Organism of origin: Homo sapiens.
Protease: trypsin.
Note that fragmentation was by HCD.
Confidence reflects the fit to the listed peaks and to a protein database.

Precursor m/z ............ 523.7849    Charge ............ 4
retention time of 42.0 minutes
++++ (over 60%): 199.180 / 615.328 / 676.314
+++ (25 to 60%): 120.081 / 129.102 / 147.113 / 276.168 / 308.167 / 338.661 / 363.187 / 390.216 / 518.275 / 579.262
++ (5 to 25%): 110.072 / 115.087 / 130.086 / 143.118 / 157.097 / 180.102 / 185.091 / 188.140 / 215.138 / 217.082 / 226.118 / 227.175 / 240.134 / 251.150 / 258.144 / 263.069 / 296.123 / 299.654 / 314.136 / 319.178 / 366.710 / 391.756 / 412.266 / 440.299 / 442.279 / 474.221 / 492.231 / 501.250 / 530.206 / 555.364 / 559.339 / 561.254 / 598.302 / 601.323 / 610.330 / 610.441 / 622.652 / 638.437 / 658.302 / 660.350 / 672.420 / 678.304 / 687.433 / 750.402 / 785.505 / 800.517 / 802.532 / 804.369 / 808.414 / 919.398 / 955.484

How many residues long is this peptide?
19 residues long.

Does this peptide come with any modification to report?
Yes, the following: oxidation on M10.

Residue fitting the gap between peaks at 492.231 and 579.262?
Gap 87.031: serine (S), residue mass 87.032.

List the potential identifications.
LLGRVVFKLM(ox)DGAPSESEK
Conf.: 99%
Close rivals: none found

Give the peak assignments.
147.113 = y1, 363.187 = y3, 492.231 = y4, 579.262 = y5, 676.314 = y6, 338.661 = y6^2+, 804.369 = y8, 919.398 = y9, 622.652 = y17^3+, 660.350 = y18^3+, 227.175 = b2, 440.299 = b4, 638.437 = b6, 785.505 = b7, 129.102 = y1-18, 130.086 = y1-17, 258.144 = y2-18, 474.221 = y4-18, 561.254 = y5-18, 658.302 = y6-18, 199.180 = a2, 610.441 = a6, 157.097 = internal-PS-28, 185.091 = internal-PS, 217.082 = internal-SE, 226.118 = internal-GAP, 263.069 = internal-M(ox)D, 296.123 = internal-PSE-18, 314.136 = internal-PSE, 412.266 = internal-GRVV, 530.206 = internal-PSESE, 120.081 = imm F

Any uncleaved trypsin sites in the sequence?
Total missed: 2 (after R4 and K8).